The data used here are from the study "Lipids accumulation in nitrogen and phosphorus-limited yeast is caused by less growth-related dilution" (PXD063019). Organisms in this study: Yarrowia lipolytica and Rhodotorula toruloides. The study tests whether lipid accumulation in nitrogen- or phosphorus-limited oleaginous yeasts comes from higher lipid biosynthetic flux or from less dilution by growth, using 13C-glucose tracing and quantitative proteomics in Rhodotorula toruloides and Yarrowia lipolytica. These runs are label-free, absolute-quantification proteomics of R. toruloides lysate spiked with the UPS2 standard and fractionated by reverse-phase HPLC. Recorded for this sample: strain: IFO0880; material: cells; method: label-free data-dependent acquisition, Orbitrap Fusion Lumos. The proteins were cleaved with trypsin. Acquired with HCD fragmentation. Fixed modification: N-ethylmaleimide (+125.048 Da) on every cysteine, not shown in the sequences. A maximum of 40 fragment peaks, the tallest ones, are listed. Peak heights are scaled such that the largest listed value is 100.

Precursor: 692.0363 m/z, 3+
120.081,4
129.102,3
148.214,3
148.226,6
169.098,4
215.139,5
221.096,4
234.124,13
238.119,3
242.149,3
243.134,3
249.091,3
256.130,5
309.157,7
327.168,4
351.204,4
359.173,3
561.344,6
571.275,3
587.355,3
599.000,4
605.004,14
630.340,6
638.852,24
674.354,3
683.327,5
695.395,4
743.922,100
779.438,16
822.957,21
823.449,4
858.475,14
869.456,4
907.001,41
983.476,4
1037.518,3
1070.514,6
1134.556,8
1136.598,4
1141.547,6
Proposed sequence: NFPASAPLPPPGQRPFPGAR, 90%
Molecular formula: C96H144N28O24; Precursor error: -1.8 ppm; Bond coverage: 7 of 19; Termini: one end was not made by the enzyme; Stretches of unproven order: N1-F2, P9-R20
Annotation: 120.081 is imm. F; 169.098 is internal-PA; 234.124 is a2; 238.119 is internal-PAS-H2O; 256.130 is internal-PAS; 327.168 is internal-PASA; 359.173 is b3; 605.004 is y18 3+; 630.340 is y12-NH3 2+; 638.852 is y12 2+; 695.395 is y13 2+; 743.922 is y14 2+; 779.438 is y15 2+; 822.957 is y16 2+; 858.475 is y17 2+; 907.001 is y18 2+